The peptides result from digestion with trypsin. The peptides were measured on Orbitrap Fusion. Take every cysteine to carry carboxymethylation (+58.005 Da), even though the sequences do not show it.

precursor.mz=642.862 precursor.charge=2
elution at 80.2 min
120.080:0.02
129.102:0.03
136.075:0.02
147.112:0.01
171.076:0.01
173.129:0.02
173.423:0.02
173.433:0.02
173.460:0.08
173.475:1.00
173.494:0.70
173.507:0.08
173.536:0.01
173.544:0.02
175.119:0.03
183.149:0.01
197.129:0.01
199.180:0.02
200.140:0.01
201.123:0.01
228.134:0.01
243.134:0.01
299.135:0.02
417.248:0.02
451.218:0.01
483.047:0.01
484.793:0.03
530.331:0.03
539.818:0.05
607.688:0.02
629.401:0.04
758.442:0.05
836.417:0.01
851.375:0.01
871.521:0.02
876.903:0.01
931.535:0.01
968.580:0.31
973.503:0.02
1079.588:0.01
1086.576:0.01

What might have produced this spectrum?
#1 TSQPIEVLLER: high

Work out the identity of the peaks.
171.076 (b2-18), 175.119 (y1), 299.135 (b3-18), 417.248 (y3), 484.793 (y8^2), 530.331 (y4), 539.818 (y9-18^2), 629.401 (y5), 758.442 (y6), 871.521 (y7), 968.580 (y8)